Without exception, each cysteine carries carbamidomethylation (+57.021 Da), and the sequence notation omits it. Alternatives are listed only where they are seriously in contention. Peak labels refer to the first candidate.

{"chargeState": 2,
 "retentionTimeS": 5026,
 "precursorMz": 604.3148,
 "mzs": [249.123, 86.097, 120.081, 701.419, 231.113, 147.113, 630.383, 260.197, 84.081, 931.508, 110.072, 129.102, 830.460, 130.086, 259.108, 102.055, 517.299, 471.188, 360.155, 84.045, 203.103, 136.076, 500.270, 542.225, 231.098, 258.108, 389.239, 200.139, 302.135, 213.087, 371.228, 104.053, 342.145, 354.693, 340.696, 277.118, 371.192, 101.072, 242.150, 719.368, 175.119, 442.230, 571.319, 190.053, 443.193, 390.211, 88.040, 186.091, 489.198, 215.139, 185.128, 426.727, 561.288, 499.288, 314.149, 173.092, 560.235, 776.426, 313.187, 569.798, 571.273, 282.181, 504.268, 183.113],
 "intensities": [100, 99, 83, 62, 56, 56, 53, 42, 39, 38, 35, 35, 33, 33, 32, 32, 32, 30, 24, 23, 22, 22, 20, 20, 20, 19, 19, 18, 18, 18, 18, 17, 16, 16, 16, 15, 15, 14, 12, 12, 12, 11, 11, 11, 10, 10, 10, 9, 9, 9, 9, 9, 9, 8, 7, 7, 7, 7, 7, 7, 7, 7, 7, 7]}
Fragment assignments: 147.113: y1, 260.197: y2, 389.239: y3, 517.299: y4, 630.383: y5, 701.419: y6, 830.460: y7, 931.508: y8, 277.118: b2, 129.102: y1-H2O, 130.086: y1-NH3, 371.228: y3-H2O, 499.288: y4-H2O, 500.270: y4-NH3, 259.108: b2-H2O, 360.155: b3-H2O, 489.198: b4-H2O, 560.235: b5-H2O, 102.055: a1, 249.123: a2, 185.128: internal-AL, 203.103: internal-TE-CO, 213.087: internal-TE-H2O, 231.098: internal-TE, 242.150: internal-LQ, 258.108: internal-QE, 302.135: internal-TEA, 313.187: internal-ALQ, 371.192: internal-LQE, 442.230: internal-EALQ, 84.045: imm(E-H2O), 84.081: imm(K-NH3), 86.097: imm(L/I), 101.072: imm(Q), 120.081: imm(F)
Sequence: EFTEALQELK (prob. 0.99)
Modified residues: none | Calculated mass: 1206.6132 Da | Error: +1.5 ppm | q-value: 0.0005 | Organism: Dicentrarchus labrax | Neutral mass: 1206.615 Da

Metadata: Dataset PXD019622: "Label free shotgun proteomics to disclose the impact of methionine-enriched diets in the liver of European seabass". Sampled organism(s): Dicentrarchus labrax. The protease used was trypsin. MS instrument: Q Exactive.